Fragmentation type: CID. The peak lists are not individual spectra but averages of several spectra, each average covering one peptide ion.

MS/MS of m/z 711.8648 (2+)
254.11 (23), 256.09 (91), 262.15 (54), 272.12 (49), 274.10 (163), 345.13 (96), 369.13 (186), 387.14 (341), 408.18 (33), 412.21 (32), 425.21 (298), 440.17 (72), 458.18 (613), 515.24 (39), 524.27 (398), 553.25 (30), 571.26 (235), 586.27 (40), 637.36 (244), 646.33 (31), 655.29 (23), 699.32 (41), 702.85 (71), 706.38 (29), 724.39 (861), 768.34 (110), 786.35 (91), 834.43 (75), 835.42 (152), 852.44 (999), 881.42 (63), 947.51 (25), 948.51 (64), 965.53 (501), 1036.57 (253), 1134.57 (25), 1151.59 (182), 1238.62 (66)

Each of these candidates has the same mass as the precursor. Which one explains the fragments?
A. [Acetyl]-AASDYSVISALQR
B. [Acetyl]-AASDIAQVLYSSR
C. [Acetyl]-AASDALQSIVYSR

C
b and y ions that find a matching peak: 5 for A, 10 for B and 16 for C.

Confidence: 0.99
Matched peaks:
mz,ion
262.15,y2
425.21,y3
524.27,y4
637.36,y5
724.39,y6
852.44,y7
965.53,y8
1036.57,y9
1151.59,y10
1238.62,y11
272.12,b3
387.14,b4
458.18,b5
571.26,b6
699.32,b7
786.35,b8
408.18,y3-NH3
706.38,y6-H2O
834.43,y7-H2O
835.42,y7-NH3
947.51,y8-H2O
948.51,y8-NH3
1134.57,y10-NH3
646.33,y12-H2O++
254.11,b3-H2O
369.13,b4-H2O
440.17,b5-H2O
553.25,b6-H2O
768.34,b8-H2O
881.42,b9-H2O
702.85,parent-H2O++
256.09,internal ASD-H2O
274.10,internal ASD
345.13,internal ASDA